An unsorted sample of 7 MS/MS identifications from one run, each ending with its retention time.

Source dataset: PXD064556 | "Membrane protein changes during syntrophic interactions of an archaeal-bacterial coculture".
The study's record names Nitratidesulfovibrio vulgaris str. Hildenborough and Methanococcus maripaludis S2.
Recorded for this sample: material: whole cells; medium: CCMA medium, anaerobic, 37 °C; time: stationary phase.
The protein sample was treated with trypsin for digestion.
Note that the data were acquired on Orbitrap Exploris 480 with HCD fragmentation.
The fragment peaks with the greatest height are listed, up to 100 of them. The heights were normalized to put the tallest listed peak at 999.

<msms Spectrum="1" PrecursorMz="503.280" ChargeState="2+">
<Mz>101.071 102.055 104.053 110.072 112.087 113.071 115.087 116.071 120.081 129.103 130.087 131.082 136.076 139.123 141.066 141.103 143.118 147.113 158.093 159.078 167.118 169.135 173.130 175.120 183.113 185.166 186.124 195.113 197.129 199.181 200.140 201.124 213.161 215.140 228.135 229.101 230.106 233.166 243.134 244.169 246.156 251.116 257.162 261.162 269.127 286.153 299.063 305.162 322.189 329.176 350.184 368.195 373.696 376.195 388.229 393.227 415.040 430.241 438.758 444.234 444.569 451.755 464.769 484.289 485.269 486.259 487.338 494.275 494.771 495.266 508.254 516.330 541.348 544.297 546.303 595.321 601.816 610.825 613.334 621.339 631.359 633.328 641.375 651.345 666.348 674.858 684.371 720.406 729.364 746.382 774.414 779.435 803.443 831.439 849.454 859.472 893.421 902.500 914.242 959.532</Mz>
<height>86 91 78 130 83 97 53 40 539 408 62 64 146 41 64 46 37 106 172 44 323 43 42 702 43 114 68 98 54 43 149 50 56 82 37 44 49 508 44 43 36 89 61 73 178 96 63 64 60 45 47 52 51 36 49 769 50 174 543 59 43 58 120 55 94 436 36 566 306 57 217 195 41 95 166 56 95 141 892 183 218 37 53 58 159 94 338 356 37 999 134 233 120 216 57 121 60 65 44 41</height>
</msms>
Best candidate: ERVIDAFR (confidence 99%)
Fragment annotation: b5 at 613.33, y3 at 393.23, y1 at 175.12, prec-H2O(2+) at 494.28, y7(2+) at 438.76, imm. F at 120.08, y6 at 720.41, b6 at 684.37, prec-NH3(2+) at 494.77, y4 at 508.25, b7 at 831.44, y5 at 621.34, b2-NH3 at 269.13, y7-NH3(2+) at 430.24, y1-NH3 at 158.09, a7 at 803.44, internal-VI-CO at 185.17, b2 at 286.15, a1 at 102.06, imm. R-NH3 at 112.09, y2-NH3 at 305.16, y2 at 322.19, internal-VI at 213.16, b5-H2O at 595.32, internal-RVID at 484.29, b3-NH3 at 368.20
RT (min): 18.9

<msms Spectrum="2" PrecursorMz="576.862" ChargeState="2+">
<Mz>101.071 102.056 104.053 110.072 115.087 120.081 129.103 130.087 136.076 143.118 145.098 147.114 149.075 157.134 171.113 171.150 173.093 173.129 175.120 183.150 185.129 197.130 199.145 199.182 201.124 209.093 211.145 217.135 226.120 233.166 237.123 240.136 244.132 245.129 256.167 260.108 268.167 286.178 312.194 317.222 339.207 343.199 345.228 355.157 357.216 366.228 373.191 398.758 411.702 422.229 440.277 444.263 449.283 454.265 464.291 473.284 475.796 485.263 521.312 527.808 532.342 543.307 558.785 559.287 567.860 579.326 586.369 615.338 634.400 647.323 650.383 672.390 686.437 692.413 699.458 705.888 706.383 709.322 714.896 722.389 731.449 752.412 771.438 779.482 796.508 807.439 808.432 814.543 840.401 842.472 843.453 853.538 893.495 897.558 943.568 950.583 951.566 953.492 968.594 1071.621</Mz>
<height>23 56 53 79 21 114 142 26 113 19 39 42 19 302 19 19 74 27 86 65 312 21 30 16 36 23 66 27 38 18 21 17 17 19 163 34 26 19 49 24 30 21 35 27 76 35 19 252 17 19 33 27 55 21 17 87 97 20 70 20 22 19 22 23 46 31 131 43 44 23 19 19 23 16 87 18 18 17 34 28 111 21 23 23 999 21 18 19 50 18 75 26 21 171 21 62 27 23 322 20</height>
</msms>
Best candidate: ALATPLIQGLR (confidence 99%)
Fragment annotation: y7 at 796.51, y9 at 968.59, b2 at 185.13, a2 at 157.13, y7(2+) at 398.76, y8 at 897.56, b3 at 256.17, y5 at 586.37, y9-H2O(2+) at 475.80, y6 at 699.46, y4 at 473.28, y1 at 175.12, b4 at 357.22, internal-AT at 173.09, internal-PL at 211.15, internal-PL-CO at 183.15, y9-H2O at 950.58, y8(2+) at 449.28, internal-TPL at 312.19, prec-H2O(2+) at 567.86, internal-AT-CO at 145.10, y3 at 345.23, y8-H2O(2+) at 440.28, b4-H2O at 339.21, y9-NH3 at 951.57, internal-LAT-H2O at 268.17, y7-NH3 at 779.48, imm. Q at 101.07, y10-H2O(2+) at 532.34, b5 at 454.27, internal-LAT at 286.18, internal-GL at 171.11, internal-GL-CO at 143.12
RT (min): 30.8

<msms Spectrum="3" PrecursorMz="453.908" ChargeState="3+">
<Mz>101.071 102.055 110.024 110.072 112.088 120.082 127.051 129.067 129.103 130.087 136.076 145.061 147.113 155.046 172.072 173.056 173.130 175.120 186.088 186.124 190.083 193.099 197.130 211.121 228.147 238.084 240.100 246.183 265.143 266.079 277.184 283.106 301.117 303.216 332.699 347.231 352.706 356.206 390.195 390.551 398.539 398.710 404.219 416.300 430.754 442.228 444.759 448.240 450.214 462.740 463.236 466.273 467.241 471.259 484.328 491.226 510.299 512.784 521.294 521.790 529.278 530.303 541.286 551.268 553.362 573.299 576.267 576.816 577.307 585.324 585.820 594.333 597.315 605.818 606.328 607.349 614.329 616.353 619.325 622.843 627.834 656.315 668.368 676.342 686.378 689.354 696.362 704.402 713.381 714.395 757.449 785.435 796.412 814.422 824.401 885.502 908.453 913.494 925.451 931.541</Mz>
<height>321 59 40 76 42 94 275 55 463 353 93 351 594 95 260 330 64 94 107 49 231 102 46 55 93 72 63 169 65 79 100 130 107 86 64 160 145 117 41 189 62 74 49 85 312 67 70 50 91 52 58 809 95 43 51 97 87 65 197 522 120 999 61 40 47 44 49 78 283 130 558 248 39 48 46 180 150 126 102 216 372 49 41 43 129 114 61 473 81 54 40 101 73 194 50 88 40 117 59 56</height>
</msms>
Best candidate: DGQQARPPYTVK (confidence 99%)
Fragment annotation: y9(2+) at 530.30, y8(2+) at 466.27, y1 at 147.11, y10-NH3(2+) at 585.82, y9-NH3(2+) at 521.79, y6 at 704.40, y1-H2O at 129.10, y1-NH3 at 130.09, a2 at 145.06, b2 at 173.06, imm. Q at 101.07, y7(2+) at 430.75, y10(2+) at 594.33, y11(2+) at 622.84, y9-H2O(2+) at 521.29, y5 at 607.35, y2 at 246.18, y3 at 347.23, y11-NH3(2+) at 614.33, y6(2+) at 352.71, y10-H2O(2+) at 585.32, b3-H2O at 283.11, internal-QAR at 356.21, b3 at 301.12, internal-GQ at 186.09, b2-H2O at 155.05, imm. Y at 136.08, internal-AR at 228.15, y4 at 510.30, y8 at 931.54, b6 at 656.32, imm. R-NH3 at 112.09
RT (min): 11.8

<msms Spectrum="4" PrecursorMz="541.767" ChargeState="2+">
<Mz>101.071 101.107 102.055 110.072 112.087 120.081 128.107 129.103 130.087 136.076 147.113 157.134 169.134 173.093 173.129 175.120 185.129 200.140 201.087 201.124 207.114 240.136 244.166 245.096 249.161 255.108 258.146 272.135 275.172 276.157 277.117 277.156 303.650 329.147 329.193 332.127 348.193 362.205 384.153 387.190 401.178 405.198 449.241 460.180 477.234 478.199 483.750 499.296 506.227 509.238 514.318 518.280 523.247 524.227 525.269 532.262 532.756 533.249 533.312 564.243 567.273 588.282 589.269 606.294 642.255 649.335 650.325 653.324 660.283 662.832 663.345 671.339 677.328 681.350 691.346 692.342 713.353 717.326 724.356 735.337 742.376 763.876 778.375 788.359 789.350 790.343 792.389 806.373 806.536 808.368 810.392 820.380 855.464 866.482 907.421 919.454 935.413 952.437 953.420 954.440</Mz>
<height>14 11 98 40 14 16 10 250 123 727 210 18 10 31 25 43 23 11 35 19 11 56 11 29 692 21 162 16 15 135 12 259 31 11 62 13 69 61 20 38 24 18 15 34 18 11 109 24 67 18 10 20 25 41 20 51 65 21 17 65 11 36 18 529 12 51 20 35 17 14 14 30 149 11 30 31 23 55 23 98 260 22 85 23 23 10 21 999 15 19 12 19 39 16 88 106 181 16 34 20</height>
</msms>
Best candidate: YLAEPM(ox)SQK (confidence 99%)
Fragment annotation: y7 at 806.37, imm. Y at 136.08, a2 at 249.16, y5 at 606.29, y7-CH4SO at 742.38, b2 at 277.16, y1-H2O at 129.10, y1 at 147.11, y2-NH3 at 258.15, y1-NH3 at 130.09, y8 at 919.45, y6 at 735.34, imm. E at 102.06, b3 at 348.19, prec-H2O(2+) at 532.76, y3 at 362.21, y6-H2O at 717.33, y8-CH4SO at 855.46, y5-H2O at 588.28, internal-AE at 201.09, y5(2+) at 303.65, internal-AE-CO at 173.09, y6-CH4SO at 671.34, internal-PM(ox) at 245.10, y7-NH3 at 789.35, internal-LA at 185.13, y7-H2O at 788.36, prec-NH3(2+) at 533.25, b4 at 477.23, y4 at 509.24, internal-LA-CO at 157.13, y5-NH3 at 589.27, y2 at 275.17, a4 at 449.24, imm. Q at 101.07, internal-PM(ox)S at 332.13, imm. K at 101.11, b7-H2O at 790.34
RT (min): 11.0

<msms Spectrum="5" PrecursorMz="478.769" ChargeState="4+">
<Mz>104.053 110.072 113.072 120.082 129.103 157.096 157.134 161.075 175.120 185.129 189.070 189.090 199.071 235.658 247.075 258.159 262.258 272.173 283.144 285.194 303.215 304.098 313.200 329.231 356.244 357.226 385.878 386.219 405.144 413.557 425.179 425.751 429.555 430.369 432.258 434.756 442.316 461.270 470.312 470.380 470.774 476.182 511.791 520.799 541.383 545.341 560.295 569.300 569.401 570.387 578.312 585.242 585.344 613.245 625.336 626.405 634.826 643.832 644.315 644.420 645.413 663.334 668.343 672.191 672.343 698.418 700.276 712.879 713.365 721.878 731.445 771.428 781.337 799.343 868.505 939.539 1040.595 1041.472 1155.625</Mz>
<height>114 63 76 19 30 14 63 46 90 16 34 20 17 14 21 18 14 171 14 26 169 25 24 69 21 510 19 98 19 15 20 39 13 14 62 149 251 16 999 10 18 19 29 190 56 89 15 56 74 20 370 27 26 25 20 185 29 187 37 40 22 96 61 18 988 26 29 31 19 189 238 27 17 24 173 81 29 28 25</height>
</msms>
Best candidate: RTVIVGMDTAHSVLEKR (confidence 99%)
Fragment annotation: b4 at 470.31, y12(2+) at 672.34, b3 at 357.23, y10(2+) at 578.31, a4 at 442.32, y6 at 731.45, y9(2+) at 520.80, y13(2+) at 721.88, y11(2+) at 643.83, b6 at 626.41, y7 at 868.51, y2 at 303.22, y7(2+) at 434.76, imm. M at 104.05, y12-H2O(2+) at 663.33, y1 at 175.12, y4 at 545.34, y8 at 939.54, a3 at 329.23, imm. H at 110.07, y3 at 432.26, y10-H2O(2+) at 569.30, internal-GM-CO at 161.08, y5 at 644.42, y7-H2O(2+) at 425.75, internal-GM at 189.07, y13-H2O(2+) at 712.88, y9 at 1040.60, b12(2+) at 634.83, y9-H2O(2+) at 511.79, b5(2+) at 285.19, y10 at 1155.63, internal-GMD at 304.10, internal-MD at 247.08, internal-DTAH at 425.18, y10(3+) at 385.88, internal-GMDT at 405.14, y13-NH3(2+) at 713.37, b2 at 258.16, y8-H2O(2+) at 461.27, b4(2+) at 235.66, y11(3+) at 429.56
RT (min): 20.2

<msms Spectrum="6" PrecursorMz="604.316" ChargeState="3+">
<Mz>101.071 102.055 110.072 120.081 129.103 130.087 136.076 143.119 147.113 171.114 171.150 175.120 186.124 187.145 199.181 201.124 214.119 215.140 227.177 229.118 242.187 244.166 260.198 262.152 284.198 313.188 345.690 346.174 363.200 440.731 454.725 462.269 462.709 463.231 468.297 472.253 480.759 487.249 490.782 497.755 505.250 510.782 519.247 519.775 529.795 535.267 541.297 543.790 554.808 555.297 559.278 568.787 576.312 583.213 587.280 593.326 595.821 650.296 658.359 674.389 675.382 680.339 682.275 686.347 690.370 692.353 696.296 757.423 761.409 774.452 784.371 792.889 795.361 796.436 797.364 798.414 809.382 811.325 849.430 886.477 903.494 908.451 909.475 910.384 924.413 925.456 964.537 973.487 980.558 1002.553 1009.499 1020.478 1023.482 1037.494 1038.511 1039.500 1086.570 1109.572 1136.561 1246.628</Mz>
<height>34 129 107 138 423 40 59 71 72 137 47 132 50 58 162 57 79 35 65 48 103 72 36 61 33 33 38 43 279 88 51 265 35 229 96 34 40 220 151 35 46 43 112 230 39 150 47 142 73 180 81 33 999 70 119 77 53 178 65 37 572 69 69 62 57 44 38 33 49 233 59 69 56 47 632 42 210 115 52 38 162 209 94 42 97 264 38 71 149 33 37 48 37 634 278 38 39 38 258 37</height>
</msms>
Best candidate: LLSNHDEVEVVNVTSR (confidence 99%)
Fragment annotation: y5 at 576.31, b9 at 1037.49, y6 at 675.38, y3 at 363.20, y4 at 462.27, b10 at 1136.56, y7 at 774.45, b7 at 809.38, b8 at 908.45, y8 at 903.49, a2 at 199.18, y1 at 175.12, imm. E at 102.06, b9(2+) at 519.25, imm. H at 110.07, internal-VN at 214.12, b6 at 680.34, y14(2+) at 792.89, b2 at 227.18, y6-NH3 at 658.36, y2 at 262.15, y14-NH3(2+) at 784.37, internal-LS at 201.12, y15(2+) at 849.43, b8(2+) at 454.73, internal-VN-CO at 186.12, internal-EV at 229.12, y12(2+) at 692.35, y3-NH3 at 346.17, y11 at 1246.63, a9 at 1009.50, y7-NH3 at 757.42, y9 at 1002.55, b10(2+) at 568.79, internal-VVN at 313.19
RT (min): 22.0

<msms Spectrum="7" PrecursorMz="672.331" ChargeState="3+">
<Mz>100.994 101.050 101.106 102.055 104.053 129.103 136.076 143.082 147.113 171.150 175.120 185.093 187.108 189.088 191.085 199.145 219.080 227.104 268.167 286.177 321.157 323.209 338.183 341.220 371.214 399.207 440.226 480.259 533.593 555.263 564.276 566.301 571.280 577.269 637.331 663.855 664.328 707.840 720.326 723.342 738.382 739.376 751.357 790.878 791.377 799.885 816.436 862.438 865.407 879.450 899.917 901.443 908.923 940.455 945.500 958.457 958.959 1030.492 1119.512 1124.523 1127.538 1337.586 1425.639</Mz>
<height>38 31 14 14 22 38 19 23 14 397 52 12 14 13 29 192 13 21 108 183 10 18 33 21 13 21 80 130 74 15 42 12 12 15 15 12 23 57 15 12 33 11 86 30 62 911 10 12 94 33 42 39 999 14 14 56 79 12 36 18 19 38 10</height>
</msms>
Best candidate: VVSMPSSSVFDRQDAAYR (confidence 99%)
Fragment annotation: y16(2+) at 908.92, y14(2+) at 799.89, a2 at 171.15, b2 at 199.15, b3 at 286.18, y4 at 480.26, b3-H2O at 268.17, y15(2+) at 865.41, y13(2+) at 751.36, y7(2+) at 440.23, y17(2+) iso1 at 958.96, y14-NH3(2+) at 791.38, y12(2+) at 707.84, y17(2+) at 958.46, y1 at 175.12, y16-H2O(2+) at 899.92, y7 at 879.45, y2 at 338.18, y14-H2O(2+) at 790.88, internal-SM-CO at 191.09, internal-AA at 143.08, y11(2+) at 664.33, imm. M at 104.05, b4-H2O at 399.21, imm. Y at 136.08, y9-NH3 at 1124.52, y5-H2O at 577.27, internal-VS at 187.11, internal-SM at 219.08, y6 at 723.34, internal-PS at 185.09, y9(2+) at 571.28, y2-NH3 at 321.16
RT (min): 25.5